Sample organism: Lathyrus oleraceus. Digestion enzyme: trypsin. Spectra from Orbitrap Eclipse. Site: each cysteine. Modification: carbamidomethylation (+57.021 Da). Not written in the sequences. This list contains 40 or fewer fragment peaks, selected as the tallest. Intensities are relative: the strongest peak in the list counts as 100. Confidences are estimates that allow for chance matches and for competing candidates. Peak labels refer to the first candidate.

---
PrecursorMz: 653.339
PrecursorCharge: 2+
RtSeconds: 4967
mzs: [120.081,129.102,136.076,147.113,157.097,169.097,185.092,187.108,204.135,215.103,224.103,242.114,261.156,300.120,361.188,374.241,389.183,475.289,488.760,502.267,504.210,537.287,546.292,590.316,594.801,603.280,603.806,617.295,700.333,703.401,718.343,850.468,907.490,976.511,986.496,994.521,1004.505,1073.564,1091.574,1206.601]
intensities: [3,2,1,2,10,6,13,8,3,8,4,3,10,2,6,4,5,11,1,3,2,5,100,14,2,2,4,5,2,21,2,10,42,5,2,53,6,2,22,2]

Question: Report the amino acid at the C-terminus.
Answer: Lysine (K)

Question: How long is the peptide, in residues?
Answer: 13 residues long.

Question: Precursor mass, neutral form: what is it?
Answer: Mass (neutral) 1304.663 Da, computed as (m/z − 1.00728) × 2.

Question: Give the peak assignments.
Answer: 120.08: F immonium, 129.10: y1-H2O, 147.11: y1, 157.10: int. PS-CO, 185.09: int. PS, 187.11: a2, 204.14: y2, 215.10: b2, 224.10: int. PSG-H2O, 242.11: int. PSG, 261.16: y3, 300.12: int. DPS, 374.24: y4, 389.18: int. PSGF, 475.29: y5, 488.76: y10-H2O++, 502.27: int. PSGFL, 537.29: y11-H2O++, 546.29: y11++, 590.32: y6, 594.80: y12-H2O++, 603.28: b6, 603.81: y12++, 617.30: int. PSGFLD, 703.40: y7, 850.47: y8, 907.49: y9, 976.51: y10-H2O, 994.52: y10, 1073.56: y11-H2O, 1091.57: y11, 1206.60: y12

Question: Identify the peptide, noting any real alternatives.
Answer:
- VDPSGFLDTLGGK (very strong, 99%)

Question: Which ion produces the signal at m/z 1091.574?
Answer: m/z 1091.574 is labelled y11, which refers to the last 11 residues (PSGFLDTLGGK), charge 1+.

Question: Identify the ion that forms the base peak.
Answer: What appears at m/z 546.292 is y11++, namely the last 11 residues (PSGFLDTLGGK), charge 2+.

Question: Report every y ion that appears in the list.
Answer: y1, y2, y3, y4, y5, y6, y7, y8, y9, y10, y11 and y12.

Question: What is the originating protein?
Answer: Uncharacterized protein (KIW84_070139, A0A9D4ZU21, Pisum sativum), residues 112 to 124.